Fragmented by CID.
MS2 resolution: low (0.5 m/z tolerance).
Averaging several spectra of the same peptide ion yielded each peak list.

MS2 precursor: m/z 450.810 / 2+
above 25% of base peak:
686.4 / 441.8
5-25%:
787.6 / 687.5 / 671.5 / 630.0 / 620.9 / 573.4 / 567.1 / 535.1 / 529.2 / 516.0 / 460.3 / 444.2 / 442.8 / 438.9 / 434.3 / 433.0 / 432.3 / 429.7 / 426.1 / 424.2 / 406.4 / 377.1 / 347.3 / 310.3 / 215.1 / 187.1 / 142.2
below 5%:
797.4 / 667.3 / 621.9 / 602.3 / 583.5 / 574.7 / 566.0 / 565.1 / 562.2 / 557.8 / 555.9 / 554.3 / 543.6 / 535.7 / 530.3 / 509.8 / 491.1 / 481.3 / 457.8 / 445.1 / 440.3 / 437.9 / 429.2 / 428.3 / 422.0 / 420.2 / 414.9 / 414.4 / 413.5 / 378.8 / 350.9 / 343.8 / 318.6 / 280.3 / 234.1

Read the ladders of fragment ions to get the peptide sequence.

Precursor m/z 450.810 at 2+ works out to 899.605 Da neutral mass.

For the y series, read from the C-terminus and start from water plus a proton (19.018):
y2 234.1: +215.1 = a gap that may be K/Q + S, or N + T (this step gives no order)
y3 347.3: +113.2 = L/I
y4 460.3: +113.0 = L/I
y5 573.4: +113.1 = L/I
y6 686.4: +113.0 = L/I
y7 787.6: +101.2 = T
Whole peptide (MH+) minus the last y ion: 113.0 = L/I

b ladder as read from the N-terminus, with a proton (1.007) as the base:
b2 215.1: +214.1 = a gap that may be D + V, or L/I + T (this step gives no order)
b? 554.3: +339.2 = an unresolved gap
Interval from the last b ion to the full peptide (MH+ less H2O): 328.3 = an unresolved gap

Together the steps give LTLLLL<gap 215.1>, with each open stretch written as its mass. Mass does not tell L from I, so L stands for either.

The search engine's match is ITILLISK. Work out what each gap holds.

215.1 Da is SK, whose residues add up to 215.127.
The whole peptide comes to 899.606 Da, against 899.605 measured.

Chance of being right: 99%
Fragment ions:
686.4 y6
441.8 prec-H2O^2
573.4 y5
215.1 b2
687.5 y6 13C
787.6 y7
187.1 a2
460.3 y4
310.3 b3-H2O
347.3 y3
554.3 b5
234.1 y2